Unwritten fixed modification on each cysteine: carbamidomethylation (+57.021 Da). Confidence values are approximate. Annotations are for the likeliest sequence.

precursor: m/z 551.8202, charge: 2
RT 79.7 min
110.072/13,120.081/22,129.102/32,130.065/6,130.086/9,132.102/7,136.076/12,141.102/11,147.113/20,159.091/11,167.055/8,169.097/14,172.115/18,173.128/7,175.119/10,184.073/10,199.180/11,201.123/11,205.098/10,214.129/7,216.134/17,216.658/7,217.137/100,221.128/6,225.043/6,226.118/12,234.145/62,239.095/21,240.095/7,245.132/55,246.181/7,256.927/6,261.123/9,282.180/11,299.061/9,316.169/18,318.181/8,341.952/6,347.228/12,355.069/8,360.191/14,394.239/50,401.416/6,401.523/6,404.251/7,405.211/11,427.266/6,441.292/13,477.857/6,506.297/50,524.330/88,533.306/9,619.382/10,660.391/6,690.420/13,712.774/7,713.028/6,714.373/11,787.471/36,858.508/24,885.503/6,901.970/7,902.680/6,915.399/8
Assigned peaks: [(147.113, "y1 +K"), (246.181, "y2 +V"), (506.297, "y4 +PY"), (619.382, "y5 +L"), (690.420, "y6 +A"), (787.471, "y7 +P"), (394.239, "y7^2"), (858.508, "y8 +A"), (245.132, "b2 +ML"), (316.169, "b3 +A"), (129.102, "y1-H2O"), (130.086, "y1-NH3"), (217.137, "a2"), (282.180, "internal-LAP"), (360.191, "internal-PYV"), (136.076, "imm Y")]
Putative peptide: MLAPALPYVK
Confidence: 99%
PTMs: none | Calculated monoisotopic mass: 1101.6256 Da | Precursor error: +0.2 ppm | Intensity explained: 44% | Taxon: Phaffia rhodozyma | Measured neutral mass: 1101.626 Da

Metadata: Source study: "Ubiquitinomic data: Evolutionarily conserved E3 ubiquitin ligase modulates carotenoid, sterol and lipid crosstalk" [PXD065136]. Sample source (organism): Phaffia rhodozyma. The protease used was trypsin. MS/MS on Q Exactive HF-X, fragmentation by HCD.